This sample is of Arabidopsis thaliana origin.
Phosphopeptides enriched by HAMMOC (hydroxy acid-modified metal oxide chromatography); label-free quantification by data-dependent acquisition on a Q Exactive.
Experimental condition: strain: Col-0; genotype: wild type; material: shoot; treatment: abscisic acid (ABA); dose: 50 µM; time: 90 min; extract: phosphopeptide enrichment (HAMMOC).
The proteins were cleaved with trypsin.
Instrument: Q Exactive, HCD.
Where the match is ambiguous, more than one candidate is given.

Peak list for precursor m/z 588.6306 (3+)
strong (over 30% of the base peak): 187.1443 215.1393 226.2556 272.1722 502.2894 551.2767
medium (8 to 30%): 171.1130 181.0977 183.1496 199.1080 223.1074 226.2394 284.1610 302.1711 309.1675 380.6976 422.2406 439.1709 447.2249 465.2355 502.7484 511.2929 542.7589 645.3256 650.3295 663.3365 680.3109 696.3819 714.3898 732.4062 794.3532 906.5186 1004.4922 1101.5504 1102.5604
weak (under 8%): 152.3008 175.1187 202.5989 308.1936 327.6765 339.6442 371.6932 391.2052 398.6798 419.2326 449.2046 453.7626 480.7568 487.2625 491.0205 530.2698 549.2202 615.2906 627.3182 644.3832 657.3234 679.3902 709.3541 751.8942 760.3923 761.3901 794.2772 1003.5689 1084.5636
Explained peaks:
| m/z | ion |
|---|---|
| 171.1130 | int. PT-CO |
| 175.1187 | y1+ |
| 181.0977 | int. PT-H2O |
| 187.1443 | a2+ |
| 199.1080 | int. PT |
| 215.1393 | b2+ |
| 272.1722 | y2+ |
| 284.1610 | b3-H2O+ |
| 302.1711 | b3+ |
| 422.2406 | int. PPLN |
| 439.1709 | y3+ |
| 447.2249 | b4-H2O+ |
| 449.2046 | int. SYPT |
| 453.7626 | y8-H3PO4++ |
| 465.2355 | b4+ |
| 502.2894 | y9-H3PO4++ |
| 502.7484 | y8++ |
| 542.7589 | y9-NH3++ |
| 549.2202 | y4-H2O+ |
| 551.2767 | y9++ |
| 645.3256 | b6-H2O+ |
| 650.3295 | y11++ |
| 663.3365 | b6+ |
| 680.3109 | y5+ |
| 696.3819 | y6-H3PO4+ |
| 760.3923 | b7+ |
| 794.3532 | y6+ |
| 906.5186 | y8-H3PO4+ |
| 1003.5689 | y9-H3PO4+ |
| 1004.4922 | y8+ |
| 1084.5636 | b10+ |
| 1101.5504 | y9+ |
| 1102.5604 | y9+ 13C |
Top hit: TLSYPTPPLNLQS[Phospho]PR - very high, 99%
Elemental formula: C76H123N20O26P
Calculated mass: 1762.8655 Da
Explained intensity: 70%
Cleavages seen: 10 of 14